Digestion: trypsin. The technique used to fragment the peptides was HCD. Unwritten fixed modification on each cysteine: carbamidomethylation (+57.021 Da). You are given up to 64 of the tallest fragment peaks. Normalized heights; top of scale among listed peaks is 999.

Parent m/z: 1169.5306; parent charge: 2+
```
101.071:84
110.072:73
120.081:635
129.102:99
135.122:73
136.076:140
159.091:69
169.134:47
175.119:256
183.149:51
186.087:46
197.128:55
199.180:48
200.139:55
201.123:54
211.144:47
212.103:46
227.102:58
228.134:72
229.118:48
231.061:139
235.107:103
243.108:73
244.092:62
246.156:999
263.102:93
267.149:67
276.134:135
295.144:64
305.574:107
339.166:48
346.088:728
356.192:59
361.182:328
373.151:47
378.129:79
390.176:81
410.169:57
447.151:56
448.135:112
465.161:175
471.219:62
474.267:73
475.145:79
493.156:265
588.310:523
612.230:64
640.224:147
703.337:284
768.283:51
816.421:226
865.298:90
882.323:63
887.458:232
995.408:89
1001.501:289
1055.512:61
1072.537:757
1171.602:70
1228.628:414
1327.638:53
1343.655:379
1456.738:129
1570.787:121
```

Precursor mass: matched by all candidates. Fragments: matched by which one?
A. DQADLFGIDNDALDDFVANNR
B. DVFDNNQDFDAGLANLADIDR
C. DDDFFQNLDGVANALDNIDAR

Answer: C
Compare the matched b and y ions: 2 for A, 3 for B and 22 for C.

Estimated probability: 99%
Annotated peaks: 246.156 (y(2)); 1072.537 (y(10)); 346.088 (b(3)); 120.081 (F immonium); 588.310 (y(5)); 1228.628 (y(12)); 1343.655 (y(13)); 361.182 (y(3)); 1001.501 (y(9)); 703.337 (y(6)); 493.156 (b(4)); 175.119 (y(1)); 887.458 (y(8)); 816.421 (y(7)); 465.161 (a(4)); 640.224 (b(5)); 231.061 (b(2)); 276.134 (int. FQ); 1456.738 (y(14)); 1570.787 (y(15)); 235.107 (int. DF-CO); 263.102 (int. DF); 865.298 (b(7)-NH3); 995.408 (b(8)); 101.071 (Q immonium); 390.176 (int. FQN); 378.129 (int. DDF); 475.145 (b(4)-H2O); 474.267 (y(4)); 243.108 (int. QN); 228.134 (int. NL); 1171.602 (y(11)); 267.149 (int. FF-CO); 612.230 (a(5)); 295.144 (int. FF); 882.323 (b(7)); 471.219 (int. QNLD); 1055.512 (y(10)-NH3); 356.192 (int. QNL); 410.169 (int. DFF); 200.139 (int. NL-CO); 201.123 (int. LD-CO); 768.283 (b(6)); 229.118 (int. LD); 186.087 (int. AN)